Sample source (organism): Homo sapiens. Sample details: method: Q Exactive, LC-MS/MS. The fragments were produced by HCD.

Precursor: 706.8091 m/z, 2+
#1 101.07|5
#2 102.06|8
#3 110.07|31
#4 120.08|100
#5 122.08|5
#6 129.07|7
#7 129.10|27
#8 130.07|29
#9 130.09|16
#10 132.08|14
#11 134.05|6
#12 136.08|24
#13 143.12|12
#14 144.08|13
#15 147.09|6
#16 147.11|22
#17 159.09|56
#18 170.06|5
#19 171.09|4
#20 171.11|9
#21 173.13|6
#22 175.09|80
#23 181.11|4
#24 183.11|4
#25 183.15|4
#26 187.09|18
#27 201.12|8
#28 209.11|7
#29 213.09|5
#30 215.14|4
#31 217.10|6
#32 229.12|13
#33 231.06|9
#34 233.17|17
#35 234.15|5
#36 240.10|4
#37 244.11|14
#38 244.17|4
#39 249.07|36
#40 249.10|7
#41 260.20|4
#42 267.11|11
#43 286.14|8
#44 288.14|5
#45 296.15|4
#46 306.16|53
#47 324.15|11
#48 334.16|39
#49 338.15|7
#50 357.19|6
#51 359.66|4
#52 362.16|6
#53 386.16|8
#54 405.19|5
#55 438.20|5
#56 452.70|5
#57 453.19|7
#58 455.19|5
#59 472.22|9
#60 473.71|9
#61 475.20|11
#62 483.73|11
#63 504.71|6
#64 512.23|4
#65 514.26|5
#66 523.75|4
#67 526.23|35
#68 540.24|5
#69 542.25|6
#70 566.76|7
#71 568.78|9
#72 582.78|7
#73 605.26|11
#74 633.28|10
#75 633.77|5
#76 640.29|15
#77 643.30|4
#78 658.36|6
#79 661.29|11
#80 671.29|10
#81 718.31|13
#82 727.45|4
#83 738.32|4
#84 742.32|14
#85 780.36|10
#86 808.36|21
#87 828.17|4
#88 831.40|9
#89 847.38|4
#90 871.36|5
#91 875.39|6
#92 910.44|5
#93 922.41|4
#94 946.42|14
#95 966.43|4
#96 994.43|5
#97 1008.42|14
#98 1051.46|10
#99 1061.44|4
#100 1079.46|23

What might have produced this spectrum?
{"FWAHEHWGLDD": 0.99}

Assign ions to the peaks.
{"134.05": "y1", "249.07": "y2", "362.16": "y3", "605.26": "y5", "742.32": "y6", "871.36": "y7", "1008.42": "y8", "504.71": "y8^2", "1079.46": "y9", "540.24": "y9^2", "633.28": "y10^2", "334.16": "b2", "405.19": "b3", "542.25": "b4", "671.29": "b5", "808.36": "b6", "994.43": "b7", "1051.46": "b8", "526.23": "b8^2", "582.78": "b9^2", "640.29": "b10^2", "231.06": "y2-H2O", "1061.44": "y9-H2O", "306.16": "a2", "514.26": "a4", "643.30": "a5", "780.36": "a6", "143.12": "internal GL-CO", "171.11": "internal GL", "181.11": "internal AH-CO", "201.12": "internal LD-CO", "209.11": "internal AH", "229.12": "internal LD", "244.11": "internal WG", "249.10": "internal HE-H2O", "267.11": "internal HE", "286.14": "internal GLD", "296.15": "internal HW-CO", "324.15": "internal HW", "338.15": "internal AHE", "357.19": "internal WGL", "453.19": "internal EHW", "472.22": "internal WGLD", "475.20": "internal AHEH", "102.06": "imm. E", "110.07": "imm. H", "120.08": "imm. F", "159.09": "imm. W"}

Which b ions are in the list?
b2, b3, b4, b5, b6, b7, b8, b9 and b10.